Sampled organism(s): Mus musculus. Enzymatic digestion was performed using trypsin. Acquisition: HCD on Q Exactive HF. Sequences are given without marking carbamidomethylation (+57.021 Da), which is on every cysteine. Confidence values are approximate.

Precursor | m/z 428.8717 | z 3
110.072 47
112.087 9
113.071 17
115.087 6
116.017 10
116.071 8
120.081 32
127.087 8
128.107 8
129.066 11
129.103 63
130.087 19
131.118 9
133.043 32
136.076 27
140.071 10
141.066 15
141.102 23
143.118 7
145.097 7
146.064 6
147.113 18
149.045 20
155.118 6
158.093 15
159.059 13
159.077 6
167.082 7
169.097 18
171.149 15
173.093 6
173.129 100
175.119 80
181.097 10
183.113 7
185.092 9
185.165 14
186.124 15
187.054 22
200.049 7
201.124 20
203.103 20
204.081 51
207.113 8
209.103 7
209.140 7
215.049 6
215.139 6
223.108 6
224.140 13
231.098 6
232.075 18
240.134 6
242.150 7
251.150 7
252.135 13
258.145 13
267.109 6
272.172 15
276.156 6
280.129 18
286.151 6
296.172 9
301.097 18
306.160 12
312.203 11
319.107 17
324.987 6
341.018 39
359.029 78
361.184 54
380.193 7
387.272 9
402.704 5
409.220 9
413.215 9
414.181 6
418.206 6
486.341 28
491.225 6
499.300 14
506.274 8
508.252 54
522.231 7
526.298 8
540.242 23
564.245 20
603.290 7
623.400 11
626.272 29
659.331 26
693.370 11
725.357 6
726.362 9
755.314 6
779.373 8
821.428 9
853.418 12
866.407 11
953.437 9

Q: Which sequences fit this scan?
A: SLMSSSKEEMR
Posterior probability: 99%
Close rivals: -

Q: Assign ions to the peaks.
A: 112.087 -> imm. R-NH3 | 158.093 -> y1-NH3+ | 173.129 -> a2+ | 175.119 -> y1+ | 183.113 -> b2-H2O+ | 201.124 -> b2+ | 306.160 -> y2+ | 361.184 -> b7++ | 564.245 -> y4+ | 779.373 -> y6+ | 866.407 -> y7+ | 953.437 -> y8+

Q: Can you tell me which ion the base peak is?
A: It is a2+ at m/z 173.129: the first 2 residues (SL), charge 1+, minus CO.